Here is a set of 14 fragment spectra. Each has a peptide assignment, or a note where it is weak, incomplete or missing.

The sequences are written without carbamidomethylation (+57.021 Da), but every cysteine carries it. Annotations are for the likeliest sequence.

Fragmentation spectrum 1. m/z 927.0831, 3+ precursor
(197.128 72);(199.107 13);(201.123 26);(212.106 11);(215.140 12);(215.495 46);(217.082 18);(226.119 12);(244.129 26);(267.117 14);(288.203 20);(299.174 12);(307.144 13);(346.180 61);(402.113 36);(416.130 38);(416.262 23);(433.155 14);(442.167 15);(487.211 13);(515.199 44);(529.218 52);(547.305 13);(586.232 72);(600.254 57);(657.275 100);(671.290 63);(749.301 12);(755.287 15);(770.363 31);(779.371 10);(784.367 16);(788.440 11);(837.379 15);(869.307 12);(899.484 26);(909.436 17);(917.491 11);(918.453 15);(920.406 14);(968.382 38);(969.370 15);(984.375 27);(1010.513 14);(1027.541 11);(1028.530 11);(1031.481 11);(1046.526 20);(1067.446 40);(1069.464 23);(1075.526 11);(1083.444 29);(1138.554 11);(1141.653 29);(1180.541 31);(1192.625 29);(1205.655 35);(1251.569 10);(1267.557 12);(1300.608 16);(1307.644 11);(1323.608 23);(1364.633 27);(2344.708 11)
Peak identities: 288.20 = y2 +LR, 416.26 = y3 +Q, 547.31 = y4 +M, 788.44 = y6 +QL, 917.49 = y7 +E, 1046.53 = y8 +E, 1364.63 = y11 +GNM[+15.9949], 899.48 = y7-H2O, 1028.53 = y8-H2O, 749.30 = b7-NH3, 307.14 = a3
Assignment: YGNM[+15.9949]LNGYQMQVGNM[+15.9949]EEQLMQLR
Posterior probability: 75%
Could also be: YGNMLNGYQM[+15.9949]QVGNM[+15.9949]EEQLMQLR (10%)
The site of the modification is ambiguous.
Protein: Keratin 91 (krt91, Q6DHB6)

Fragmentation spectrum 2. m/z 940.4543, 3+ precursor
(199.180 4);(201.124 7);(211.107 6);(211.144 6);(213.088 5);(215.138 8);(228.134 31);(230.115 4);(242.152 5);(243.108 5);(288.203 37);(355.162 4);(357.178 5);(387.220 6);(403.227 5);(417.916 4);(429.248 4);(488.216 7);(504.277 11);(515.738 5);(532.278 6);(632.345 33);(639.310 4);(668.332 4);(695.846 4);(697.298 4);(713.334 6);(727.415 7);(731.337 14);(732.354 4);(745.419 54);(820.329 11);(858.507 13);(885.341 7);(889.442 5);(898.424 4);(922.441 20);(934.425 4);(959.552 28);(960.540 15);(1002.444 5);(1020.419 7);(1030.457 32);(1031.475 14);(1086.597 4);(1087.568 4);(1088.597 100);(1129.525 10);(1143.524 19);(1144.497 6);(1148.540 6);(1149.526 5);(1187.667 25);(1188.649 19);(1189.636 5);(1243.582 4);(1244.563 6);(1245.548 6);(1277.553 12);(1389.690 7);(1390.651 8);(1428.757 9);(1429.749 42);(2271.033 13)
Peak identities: 288.20 = y2 +IR, 403.23 = y3 +D, 504.28 = y4 +T, 632.35 = y5 +Q, 745.42 = y6 +L, 858.51 = y7 +L, 959.55 = y8 +T, 1088.60 = y9 +E, 1187.67 = y10 +V, 1429.75 = y12 +NQ, 228.13 = b2 +VQ, 488.22 = b4 +ME, 731.34 = b7 +SGV, 1020.42 = b9 +CE, 727.42 = y6-H2O, 211.11 = b2-NH3, 713.33 = b7-H2O, 215.14 = int(TL), 230.12 = int(QT), 242.15 = int(QL), 243.11 = int(NQ), 357.18 = int(QVE)
Assignment: VQMESGVCEEQLNQVETLLQTDIR
Posterior probability: 99%
Could also be: none in contention
Theoretical neutral mass: 2818.3477 Da
Precursor error: -2.4 ppm
Backbone bonds with an ion: 14 of 23
Protein: Plectin (pleca, A0A8M9P1W1)
Residues whose order the peaks leave open: V1-Q2, M3-E4, S5-V7, C8-E9, E10-L12, N13-Q14, I23-R24

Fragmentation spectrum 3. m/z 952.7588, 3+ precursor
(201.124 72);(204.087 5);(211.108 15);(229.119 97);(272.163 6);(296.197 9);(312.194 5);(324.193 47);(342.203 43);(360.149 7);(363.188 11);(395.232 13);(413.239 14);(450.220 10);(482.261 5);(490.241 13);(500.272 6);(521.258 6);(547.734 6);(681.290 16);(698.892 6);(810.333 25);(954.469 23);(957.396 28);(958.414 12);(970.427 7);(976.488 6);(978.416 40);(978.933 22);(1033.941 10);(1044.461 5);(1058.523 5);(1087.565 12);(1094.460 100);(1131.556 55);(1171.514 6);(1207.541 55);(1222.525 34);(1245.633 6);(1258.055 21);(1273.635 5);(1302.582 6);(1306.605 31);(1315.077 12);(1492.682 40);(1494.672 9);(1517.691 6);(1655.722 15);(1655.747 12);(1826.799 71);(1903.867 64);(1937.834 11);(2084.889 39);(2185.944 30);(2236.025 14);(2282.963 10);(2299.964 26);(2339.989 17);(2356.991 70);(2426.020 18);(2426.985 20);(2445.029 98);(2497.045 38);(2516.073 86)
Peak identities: 363.19 = y3 +SEK, 450.22 = y4 +S, 521.26 = y5 +A, 681.29 = y6 +C, 810.33 = y7 +E, 957.40 = y8 +F, 1094.46 = y9 +H, 547.73 = y9 2+, 1207.54 = y10 +I, 1306.61 = y11 +V, 1492.68 = y13 +GE, 1655.75 = y14 +Y, 1826.80 = y16 +GN, 978.42 = y17 2+ +E, 2084.89 = y18 +E, 2185.94 = y19 +T, 2299.96 = y20 +N, 2356.99 = y21 +G, 1222.53 = y22 2+ +S, 1258.06 = y23 2+ +A, 229.12 = b2 +EV, 342.20 = b3 +I, 413.24 = b4 +A, 500.27 = b5 +S, 1937.83 = y17-H2O, 1033.94 = y18-H2O 2+, 2282.96 = y20-NH3, 2339.99 = y21-NH3, 2426.02 = y22-H2O, 2426.99 = y22-NH3, 2497.05 = y23-H2O, 211.11 = b2-H2O, 324.19 = b3-H2O, 395.23 = b4-H2O, 482.26 = b5-H2O, 201.12 = a2, 272.16 = int(IAS)
Assignment: EVIASGNTEEGNYGEVIHFECASSEK
Posterior probability: 99%
Could also be: none in contention
Theoretical neutral mass: 2855.2556 Da
Precursor error: -0.4 ppm
Backbone bonds with an ion: 20 of 25
Protein: Complement factor H (cfh, E2FHP4)
Residues whose order the peaks leave open: E1-V2, G11-N12, G14-E15, S24-K26

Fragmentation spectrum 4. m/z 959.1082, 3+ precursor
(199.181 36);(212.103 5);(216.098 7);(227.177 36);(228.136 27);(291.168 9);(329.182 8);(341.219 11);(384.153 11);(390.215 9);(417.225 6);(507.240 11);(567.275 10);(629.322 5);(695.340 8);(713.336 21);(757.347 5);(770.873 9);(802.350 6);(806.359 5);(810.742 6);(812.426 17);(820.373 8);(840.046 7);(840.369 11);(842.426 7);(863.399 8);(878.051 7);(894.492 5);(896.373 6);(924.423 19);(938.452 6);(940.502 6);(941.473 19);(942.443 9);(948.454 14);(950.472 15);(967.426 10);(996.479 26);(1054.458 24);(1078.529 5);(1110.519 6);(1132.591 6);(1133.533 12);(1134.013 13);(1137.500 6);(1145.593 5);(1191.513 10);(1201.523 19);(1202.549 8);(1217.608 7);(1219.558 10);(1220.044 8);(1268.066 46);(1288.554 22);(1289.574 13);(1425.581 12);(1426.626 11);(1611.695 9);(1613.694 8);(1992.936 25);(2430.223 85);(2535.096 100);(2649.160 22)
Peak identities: 291.17 = y3 +SGK, 507.24 = y5 +SE, 896.37 = y8 +TCQ, 967.43 = y9 +A, 1054.46 = y10 +S, 1201.52 = y11 +F, 1288.55 = y12 +S, 1425.58 = y13 +H, 1611.70 = y14 +W, 806.36 = y14 2+, 996.48 = y18 2+, 2535.10 = y23, 1268.07 = y23 2+, 2649.16 = y24 +N, 227.18 = b2 +IL, 341.22 = b3 +N, 1133.53 = b11-H2O, 1219.56 = b22-H2O 2+, 1220.04 = b22-NH3 2+, 199.18 = a2, 212.10 = int(NP), 216.10 = int(QS), 228.14 = int(LN), 384.15 = int(NPGD)
Assignment: ILNPGDNCPGIIWHSFSATCQSESGK
Posterior probability: 90%
Could also be: none in contention
Theoretical neutral mass: 2874.3065 Da
Precursor error: -1.3 ppm
Backbone bonds with an ion: 12 of 25
Protein: Receptor-type tyrosine-protein phosphatase C isoform X1 (ptprc, A0AC58II58)
Residues whose order the peaks leave open: P4-C8, P9-I12, T19-Q21, S22-E23, S24-K26

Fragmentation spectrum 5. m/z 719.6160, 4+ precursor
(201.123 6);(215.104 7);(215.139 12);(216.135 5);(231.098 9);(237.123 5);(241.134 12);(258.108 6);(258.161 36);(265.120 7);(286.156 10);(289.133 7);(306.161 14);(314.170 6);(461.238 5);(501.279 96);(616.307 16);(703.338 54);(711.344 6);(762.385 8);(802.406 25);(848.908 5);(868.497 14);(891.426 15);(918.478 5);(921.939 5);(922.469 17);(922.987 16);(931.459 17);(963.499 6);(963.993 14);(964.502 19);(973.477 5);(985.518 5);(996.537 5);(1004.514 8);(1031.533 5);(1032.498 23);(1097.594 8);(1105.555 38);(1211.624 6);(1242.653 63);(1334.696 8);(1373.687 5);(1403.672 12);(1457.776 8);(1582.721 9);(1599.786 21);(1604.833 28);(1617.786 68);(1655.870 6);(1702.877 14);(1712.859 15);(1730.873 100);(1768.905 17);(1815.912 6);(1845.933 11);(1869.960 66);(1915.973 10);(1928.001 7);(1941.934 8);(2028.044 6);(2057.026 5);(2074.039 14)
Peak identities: 501.28 = y4, 616.31 = y5 +D, 703.34 = y6 +S, 802.41 = y7 +V, 1032.50 = y9 +TE, 258.11 = b3 +ADA, 1617.79 = b15, 1730.87 = b16 +L, 2074.04 = b19 +LTE, 1599.79 = b15-H2O, 1712.86 = b16-H2O, 963.99 = b18-H2O 2+, 964.50 = b18-NH3 2+, 2057.03 = b19-NH3, 1702.88 = a16, 201.12 = int(LS), 215.14 = int(LT), 231.10 = int(TE)
Assignment: ADALKDEHLHTGLSELLTEVSDPQTR
Posterior probability: 90%
Could also be: none in contention
Theoretical neutral mass: 2874.4359 Da
Precursor error: -0.4 ppm
Backbone bonds with an ion: 8 of 25
Protein: Serpin H1b isoform X1 (serpinh1b, A0AC58HA26)
Residues whose order the peaks leave open: A1-A3, L4-E15, T18-E19, P23-R26

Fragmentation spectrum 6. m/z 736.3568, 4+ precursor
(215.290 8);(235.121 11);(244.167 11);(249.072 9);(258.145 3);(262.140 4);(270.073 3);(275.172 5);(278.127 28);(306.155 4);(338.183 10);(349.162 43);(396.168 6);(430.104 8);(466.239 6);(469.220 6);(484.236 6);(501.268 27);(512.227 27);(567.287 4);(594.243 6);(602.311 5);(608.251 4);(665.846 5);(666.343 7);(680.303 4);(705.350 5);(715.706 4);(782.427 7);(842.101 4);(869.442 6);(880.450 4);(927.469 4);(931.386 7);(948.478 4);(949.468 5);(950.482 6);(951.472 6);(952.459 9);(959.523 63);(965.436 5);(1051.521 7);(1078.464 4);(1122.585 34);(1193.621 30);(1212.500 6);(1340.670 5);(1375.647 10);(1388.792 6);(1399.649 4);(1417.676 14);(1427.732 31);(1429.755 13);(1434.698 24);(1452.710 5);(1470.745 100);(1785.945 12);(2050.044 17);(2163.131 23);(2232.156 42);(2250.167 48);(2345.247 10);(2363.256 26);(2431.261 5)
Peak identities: 249.07 = y2 +DD, 952.46 = y25 3+, 338.18 = b3 +SLH, 466.24 = b4 +Q, 567.29 = b5 +T, 880.45 = b8 +IAE, 2050.04 = b18, 2163.13 = b19 +L, 2250.17 = b20 +S, 2363.26 = b21 +L, 2232.16 = b20-H2O, 2345.25 = b21-H2O
Assignment: SLHQTIAEHTKGDYQRALLSLCNGDD
Posterior probability: 90%
Could also be: none in contention
Theoretical neutral mass: 2941.3988 Da
Precursor error: -0.3 ppm
Backbone bonds with an ion: 10 of 25
Protein: Annexin (anxa2a, Q804G9)
Residues whose order the peaks leave open: L2-H3, I6-E8, H9-L18, C22-G24

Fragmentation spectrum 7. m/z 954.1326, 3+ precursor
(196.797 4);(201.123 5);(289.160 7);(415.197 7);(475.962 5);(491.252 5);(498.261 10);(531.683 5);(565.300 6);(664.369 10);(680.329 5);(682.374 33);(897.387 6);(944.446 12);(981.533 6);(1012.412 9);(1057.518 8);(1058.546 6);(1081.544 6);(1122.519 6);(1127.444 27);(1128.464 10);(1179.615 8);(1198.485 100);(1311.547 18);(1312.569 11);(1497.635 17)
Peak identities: 897.39 = y7, 1012.41 = y8 +D, 1127.44 = y9 +D, 1198.49 = y10 +A, 1311.55 = y11 +I, 1497.64 = y12 +W, 201.12 = b2 +SL, 682.37 = b7, 1179.62 = b12, 565.30 = b6-H2O, 664.37 = b7-H2O
Assignment: SLDGPLVPTLADIAWIADDEEETYAR
Posterior probability: 90%
Could also be: none in contention
Theoretical neutral mass: 2859.3814 Da
Precursor error: -1.9 ppm
Backbone bonds with an ion: 9 of 25
Protein: Mitochondrial fission regulator 1-like (mtfr1l, Q7T3E8)
Residues whose order the peaks leave open: S1-L2, D3-V7, P8-D12, I13-A14, E20-R26

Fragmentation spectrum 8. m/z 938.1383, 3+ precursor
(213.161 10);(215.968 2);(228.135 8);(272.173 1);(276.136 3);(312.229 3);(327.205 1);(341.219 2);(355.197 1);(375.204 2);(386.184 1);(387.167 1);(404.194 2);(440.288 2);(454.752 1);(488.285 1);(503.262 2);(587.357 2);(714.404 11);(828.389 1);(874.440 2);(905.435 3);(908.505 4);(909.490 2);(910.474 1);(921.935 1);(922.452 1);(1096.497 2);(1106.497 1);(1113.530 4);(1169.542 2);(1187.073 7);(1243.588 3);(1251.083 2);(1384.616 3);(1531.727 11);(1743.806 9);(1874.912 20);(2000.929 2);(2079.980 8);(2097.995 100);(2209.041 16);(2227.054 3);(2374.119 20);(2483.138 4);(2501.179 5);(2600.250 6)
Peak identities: 272.17 = y2 +PR, 714.40 = y6, 1531.73 = y13, 1743.81 = y15 +PD, 921.94 = y16 2+ +V, 2000.93 = y18 +SA, 2098.00 = y19 +P, 1113.53 = y20 2+ +Q, 1187.07 = y21 2+ +F, 2501.18 = y22 +Q, 1251.08 = y22 2+, 2600.25 = y23 +V, 213.16 = b2 +VI, 312.23 = b3 +V, 440.29 = b4 +Q, 587.36 = b5 +F, 2079.98 = y19-H2O, 2209.04 = y20-NH3, 228.14 = int(VQ), 276.14 = int(QF), 341.22 = int(IVQ), 355.20 = int(PSAV), 375.20 = int(VQF), 404.19 = int(QFQ), 488.29 = int(IVQF), 503.26 = int(VQFQ)
Assignment: VIVQFQPSAVPDEWGTTQDGQTRPR
Posterior probability: 90%
Could also be: none in contention
Theoretical neutral mass: 2811.3940 Da
Precursor error: -0.3 ppm
Backbone bonds with an ion: 11 of 24
Protein: SEC23-interacting protein (sec23ip, Q08BR7)
Residues whose order the peaks leave open: V1-I2, S8-A9, P11-D12, E13-D19, G20-R23, P24-R25

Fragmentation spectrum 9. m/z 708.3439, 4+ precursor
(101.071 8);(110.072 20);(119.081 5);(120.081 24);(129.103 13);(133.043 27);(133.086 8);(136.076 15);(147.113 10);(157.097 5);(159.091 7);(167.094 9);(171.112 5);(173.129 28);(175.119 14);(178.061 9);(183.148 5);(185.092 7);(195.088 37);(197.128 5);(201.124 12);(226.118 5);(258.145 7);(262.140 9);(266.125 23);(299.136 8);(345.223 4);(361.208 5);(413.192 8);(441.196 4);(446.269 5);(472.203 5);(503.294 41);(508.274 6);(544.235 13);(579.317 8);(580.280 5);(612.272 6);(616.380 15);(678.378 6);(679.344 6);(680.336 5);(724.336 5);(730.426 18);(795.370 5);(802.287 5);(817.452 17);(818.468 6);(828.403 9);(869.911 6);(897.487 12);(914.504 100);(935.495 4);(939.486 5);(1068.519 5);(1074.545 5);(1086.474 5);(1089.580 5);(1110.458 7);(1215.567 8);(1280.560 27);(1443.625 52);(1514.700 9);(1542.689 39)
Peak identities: 175.12 = y1 +R, 345.22 = y3 +GL, 446.27 = y4 +T, 503.29 = y5 +G, 616.38 = y6 +L, 730.43 = y7 +N, 817.45 = y8 +S, 914.50 = y9 +P, 1074.55 = y10 +C, 195.09 = b2 +GH, 266.13 = b3 +A, 413.19 = b4 +F, 544.24 = b5 +M, 1110.46 = b9, 612.27 = b10 2+ +L, 1280.56 = b11 +G, 1443.63 = b12 +Y, 1542.69 = b13 +V, 828.40 = b14 2+ +L, 897.49 = y9-NH3, 869.91 = b15-H2O 2+, 167.09 = a2, 1514.70 = a13, 157.10 = int(PS-CO), 171.11 = int(LG), 185.09 = int(PS), 299.14 = int(PSN), 110.07 = imm. H, 120.08 = imm. F, 133.04 = imm. C(cam), 136.08 = imm. Y, 159.09 = imm. W
Assignment: GHAFMWNEHLGYVLTCPSNLGTGLR
Posterior probability: 99%
Could also be: none in contention
Theoretical neutral mass: 2829.3479 Da
Precursor error: -0.5 ppm
Backbone bonds with an ion: 19 of 24
Protein: creatine kinase (ckba, A0A8M6Z2B4)
Residues whose order the peaks leave open: G1-H2, W6-H9, G23-L24

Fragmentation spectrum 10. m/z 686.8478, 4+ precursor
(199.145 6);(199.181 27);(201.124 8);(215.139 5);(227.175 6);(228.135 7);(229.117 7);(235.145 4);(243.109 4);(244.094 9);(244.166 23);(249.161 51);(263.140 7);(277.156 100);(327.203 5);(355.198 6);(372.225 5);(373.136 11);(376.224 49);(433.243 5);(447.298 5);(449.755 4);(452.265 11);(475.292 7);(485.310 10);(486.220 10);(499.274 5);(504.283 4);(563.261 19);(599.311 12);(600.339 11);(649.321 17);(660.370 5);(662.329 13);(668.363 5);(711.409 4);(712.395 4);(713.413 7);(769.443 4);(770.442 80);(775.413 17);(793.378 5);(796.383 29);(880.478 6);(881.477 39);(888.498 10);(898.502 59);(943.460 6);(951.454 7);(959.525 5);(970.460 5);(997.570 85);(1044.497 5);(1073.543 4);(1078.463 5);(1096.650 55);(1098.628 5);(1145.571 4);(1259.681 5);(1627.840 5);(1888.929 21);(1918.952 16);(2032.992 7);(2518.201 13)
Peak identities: 452.27 = y4, 769.44 = y7 +GLF, 898.50 = y8 +E, 449.76 = y8 2+, 793.38 = y13 2+, 1918.95 = y16 +PHV, 2518.20 = y21, 227.18 = b2 +II, 599.31 = b5 +DQE, 712.40 = b6 +I, 2032.99 = b17, 1073.54 = b18 2+ +L, 880.48 = y8-H2O, 951.45 = y16-NH3 2+, 199.18 = a2
Assignment: IIDQEINPHVDKWEEEGLFPAHK
Posterior probability: 90%
Could also be: none in contention
Theoretical neutral mass: 2743.3606 Da
Precursor error: +0.6 ppm
Backbone bonds with an ion: 10 of 22
Protein: Zgc:85777 (zgc:85777, Q6NWF0)
Residues whose order the peaks leave open: D3-E5, P8-V10, D11-E15, P20-K23

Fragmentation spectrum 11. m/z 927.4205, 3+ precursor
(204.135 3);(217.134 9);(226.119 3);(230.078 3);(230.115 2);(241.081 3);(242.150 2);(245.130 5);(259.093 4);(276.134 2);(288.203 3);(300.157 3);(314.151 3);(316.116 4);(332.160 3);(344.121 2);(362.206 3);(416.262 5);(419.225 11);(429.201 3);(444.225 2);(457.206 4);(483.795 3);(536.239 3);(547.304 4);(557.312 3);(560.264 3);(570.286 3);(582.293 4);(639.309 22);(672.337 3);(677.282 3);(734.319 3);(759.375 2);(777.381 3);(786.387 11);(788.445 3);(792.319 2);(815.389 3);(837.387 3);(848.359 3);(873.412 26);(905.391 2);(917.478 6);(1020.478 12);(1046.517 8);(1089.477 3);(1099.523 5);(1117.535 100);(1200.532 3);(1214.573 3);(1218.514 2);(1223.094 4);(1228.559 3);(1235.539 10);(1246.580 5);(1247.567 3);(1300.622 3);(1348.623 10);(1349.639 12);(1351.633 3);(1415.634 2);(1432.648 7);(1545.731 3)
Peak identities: 204.14 = y2 +GK, 362.21 = y4 +GT, 419.23 = y5 +G, 582.29 = y6 +Y, 639.31 = y7 +G, 786.39 = y8 +F, 873.41 = y9 +S, 1020.48 = y10 +F, 1117.54 = y11 +P, 1246.58 = y12 +E, 1432.65 = y14 +GE, 1545.73 = y15 +L, 837.39 = y16 2+ +Q, 444.23 = b4, 557.31 = b5 +L, 672.34 = b6 +D, 759.38 = b7 +S, 1235.54 = b11, 1348.62 = b12 +L, 1099.52 = y11-H2O, 1228.56 = y12-H2O, 1415.63 = y14-NH3, 1089.48 = b10-H2O, 1218.51 = b11-NH3, 217.13 = int(PF-CO), 230.12 = int(TQ), 241.08 = int(EE-H2O), 242.15 = int(QL), 245.13 = int(PF), 259.09 = int(EE), 300.16 = int(LGE), 314.15 = int(PFS-H2O), 316.12 = int(GEE), 332.16 = int(PFS), 429.20 = int(LGEE)
Assignment: IGWSLDSCSTQLGEEPFSFGYGGTGK
Posterior probability: 99%
Could also be: none in contention
Theoretical neutral mass: 2779.2436 Da
Precursor error: -1.4 ppm
Backbone bonds with an ion: 17 of 25
Protein: Heterogeneous nuclear ribonucleoprotein U-like protein 1 (hnrnpul1l, A0A8M1RF06)
Residues whose order the peaks leave open: I1-S4, C8-T10, G13-E14, G23-T24, G25-K26

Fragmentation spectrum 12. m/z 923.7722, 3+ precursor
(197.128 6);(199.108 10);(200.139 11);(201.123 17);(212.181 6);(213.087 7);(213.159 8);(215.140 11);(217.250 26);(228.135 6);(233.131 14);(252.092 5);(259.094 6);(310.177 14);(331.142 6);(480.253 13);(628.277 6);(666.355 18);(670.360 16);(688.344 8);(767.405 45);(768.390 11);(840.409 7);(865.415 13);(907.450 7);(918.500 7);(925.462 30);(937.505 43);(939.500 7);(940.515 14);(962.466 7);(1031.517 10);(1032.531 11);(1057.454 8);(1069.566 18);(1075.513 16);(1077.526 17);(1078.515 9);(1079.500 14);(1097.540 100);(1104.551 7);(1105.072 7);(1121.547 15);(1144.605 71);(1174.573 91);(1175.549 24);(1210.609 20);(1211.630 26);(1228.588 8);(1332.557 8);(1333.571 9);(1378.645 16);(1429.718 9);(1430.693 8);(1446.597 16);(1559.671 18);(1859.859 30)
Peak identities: 480.25 = y4, 666.36 = y6 +SV, 767.41 = y7 +T, 937.51 = y9 +GI, 1097.54 = y10 +C, 1210.61 = y11 +I, 1332.56 = b11, 1446.60 = b12 +N, 1559.67 = b13 +I, 768.39 = y14-NH3 2+, 331.14 = int(ICG), 1333.57 = b11 13C
Assignment: ADQELCLYSHDNIICGITSVAFSR
Posterior probability: 90%
Could also be: none in contention
Theoretical neutral mass: 2768.2898 Da
Precursor error: +1.8 ppm
Backbone bonds with an ion: 8 of 23
Protein: Guanine nucleotide-binding protein G(I)/G(S)/G(T) subunit beta-2 isoform X1 (gnb2, A0A8M2BCL1)
Residues whose order the peaks leave open: A1-D11, G16-I17, S19-V20, A21-R24

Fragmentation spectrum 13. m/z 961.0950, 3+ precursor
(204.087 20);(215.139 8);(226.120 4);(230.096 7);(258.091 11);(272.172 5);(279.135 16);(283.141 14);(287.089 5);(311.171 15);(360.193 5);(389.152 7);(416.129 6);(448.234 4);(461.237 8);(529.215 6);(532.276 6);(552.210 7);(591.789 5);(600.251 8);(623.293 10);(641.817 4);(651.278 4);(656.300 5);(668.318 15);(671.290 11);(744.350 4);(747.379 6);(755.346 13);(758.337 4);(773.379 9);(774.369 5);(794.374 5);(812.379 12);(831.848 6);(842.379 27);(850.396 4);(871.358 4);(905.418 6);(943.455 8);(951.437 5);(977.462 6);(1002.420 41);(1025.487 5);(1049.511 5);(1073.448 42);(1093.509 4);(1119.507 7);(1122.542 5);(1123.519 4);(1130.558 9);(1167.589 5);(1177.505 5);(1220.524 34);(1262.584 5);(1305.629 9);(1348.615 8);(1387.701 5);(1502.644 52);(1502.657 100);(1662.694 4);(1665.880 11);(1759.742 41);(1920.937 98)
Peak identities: 448.23 = y3 +CIR, 668.32 = y5 +GY, 755.35 = y6 +S, 842.38 = y7 +S, 1002.42 = y8 +C, 1073.45 = y9 +A, 1220.52 = y10 +F, 1502.66 = y13 +PGQ, 1662.69 = y14 +C, 831.85 = y14 2+, 1759.74 = y15 +P, 215.14 = b2 +LT, 812.38 = b7, 1122.54 = b10 +PVN, 871.36 = y15-H2O 2+, 360.19 = b3-H2O, 461.24 = b4-H2O, 532.28 = b5-H2O, 794.37 = b7-H2O, 230.10 = int(PC-CO), 258.09 = int(PC), 283.14 = int(PGQ), 311.17 = int(PVN)
Assignment: LTYTAFDPVNPCPGQFACSSGYCIR
Posterior probability: 99%
Could also be: none in contention
Theoretical neutral mass: 2880.2670 Da
Precursor error: -1.3 ppm
Backbone bonds with an ion: 12 of 24
Protein: Suppressor of tumorigenicity 14 protein homolog (st14, H9GXL1)
Residues whose order the peaks leave open: L1-T2, Y3-D7, P8-N10, P13-Q15, G21-Y22, C23-R25

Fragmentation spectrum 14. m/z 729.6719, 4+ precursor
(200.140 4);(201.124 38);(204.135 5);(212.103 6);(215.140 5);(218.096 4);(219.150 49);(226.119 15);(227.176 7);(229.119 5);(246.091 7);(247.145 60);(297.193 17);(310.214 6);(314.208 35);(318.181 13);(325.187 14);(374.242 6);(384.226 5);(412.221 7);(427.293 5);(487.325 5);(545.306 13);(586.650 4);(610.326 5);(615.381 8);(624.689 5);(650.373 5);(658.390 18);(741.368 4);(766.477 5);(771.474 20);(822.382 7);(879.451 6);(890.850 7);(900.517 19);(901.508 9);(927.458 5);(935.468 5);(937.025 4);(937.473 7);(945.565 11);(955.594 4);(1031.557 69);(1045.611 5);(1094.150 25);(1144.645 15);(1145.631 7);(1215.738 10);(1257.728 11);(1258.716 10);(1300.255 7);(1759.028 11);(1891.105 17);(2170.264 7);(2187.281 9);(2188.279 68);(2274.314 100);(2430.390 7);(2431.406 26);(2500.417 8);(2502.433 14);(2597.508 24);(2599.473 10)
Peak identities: 374.24 = y3 +NLK, 487.33 = y4 +L, 615.38 = y5 +Q, 955.59 = y8 +NIL, 766.48 = y13 2+, 945.57 = y16 2+ +MNL, 1045.61 = y18 2+ +TV, 2187.28 = y19 +P, 1094.15 = y19 2+, 2274.31 = y20 +S, 2430.39 = y22 +GV, 247.15 = b2 +VF, 318.18 = b3 +A, 2170.26 = y19-NH3, 219.15 = a2, 226.12 = int(PAG), 325.19 = int(PAGV), 412.22 = int(PAGVS)
Assignment: VFAPAGVSPTVMNLHRGILNILQLNLK
Posterior probability: 90%
Could also be: none in contention
Theoretical neutral mass: 2914.6579 Da
Precursor error: +0.2 ppm
Backbone bonds with an ion: 12 of 26
Residues whose order the peaks leave open: V1-F2, P4-A5, G6-V7, T10-V11, M12-L14, H15-L19, N20-L22, N25-K27

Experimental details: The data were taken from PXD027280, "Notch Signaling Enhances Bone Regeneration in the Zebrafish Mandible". organism=Danio rerio. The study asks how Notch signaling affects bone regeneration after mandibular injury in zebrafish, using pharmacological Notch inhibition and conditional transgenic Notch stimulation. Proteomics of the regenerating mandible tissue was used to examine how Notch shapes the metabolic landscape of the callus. For digestion, trypsin was used. The mass spectrometer used for acquisition was Q Exactive HF. Fragment m/z values are singly charged equivalents where a charge could be assigned, and as recorded otherwise.